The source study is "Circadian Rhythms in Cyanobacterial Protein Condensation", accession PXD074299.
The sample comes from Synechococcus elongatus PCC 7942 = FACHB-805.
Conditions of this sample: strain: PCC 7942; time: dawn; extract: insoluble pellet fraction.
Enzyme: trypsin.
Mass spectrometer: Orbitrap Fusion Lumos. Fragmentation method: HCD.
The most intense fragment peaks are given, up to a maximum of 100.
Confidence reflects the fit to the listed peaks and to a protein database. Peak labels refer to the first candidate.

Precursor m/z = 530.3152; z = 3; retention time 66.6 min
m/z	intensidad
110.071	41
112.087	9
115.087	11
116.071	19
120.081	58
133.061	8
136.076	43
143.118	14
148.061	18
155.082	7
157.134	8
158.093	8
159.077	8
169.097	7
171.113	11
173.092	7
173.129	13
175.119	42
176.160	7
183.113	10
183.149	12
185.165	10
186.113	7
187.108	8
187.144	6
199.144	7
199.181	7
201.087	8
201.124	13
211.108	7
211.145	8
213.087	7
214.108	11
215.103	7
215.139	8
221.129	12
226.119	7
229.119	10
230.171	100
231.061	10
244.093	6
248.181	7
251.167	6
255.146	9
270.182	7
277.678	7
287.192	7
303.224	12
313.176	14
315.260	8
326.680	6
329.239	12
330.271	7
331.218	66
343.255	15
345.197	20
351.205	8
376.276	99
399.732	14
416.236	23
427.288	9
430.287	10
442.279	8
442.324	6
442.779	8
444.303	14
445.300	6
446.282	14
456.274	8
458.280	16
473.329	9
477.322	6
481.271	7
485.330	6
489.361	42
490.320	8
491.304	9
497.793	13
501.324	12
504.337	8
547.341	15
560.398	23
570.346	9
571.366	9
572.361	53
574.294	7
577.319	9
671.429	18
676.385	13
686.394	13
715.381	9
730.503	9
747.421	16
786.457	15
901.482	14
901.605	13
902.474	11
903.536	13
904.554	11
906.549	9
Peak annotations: 376.276 -> y1 +K[+229.1629] | 489.361 -> y2 +I | 560.398 -> y3 +A | 416.236 -> y9+++ | 343.255 -> b1 +[+229.1629]-L | 444.303 -> b2 +T | 572.361 -> b3 +Q | 671.429 -> b4 +V | 786.457 -> b5 +D | 901.482 -> b6 +D | 315.260 -> a1 | 230.171 -> intact tag | 445.300 -> b2 iso1 | 902.474 -> b6 iso1
Call: [+229.1629]-LTQVDDQAIK[+229.1629]
Confidence: 0.99
PTMs: a TMT 6/10/11-plex tag on the N-terminus and a TMT 6/10/11-plex tag on K10; Chemical formula: C64[13C]8H123N15[15N]2O22; Calculated mass: 1587.9238 Da; Precursor mass error: +0.0 ppm; Backbone bonds with an ion: 9 of 9; Observed mass: 1587.924 Da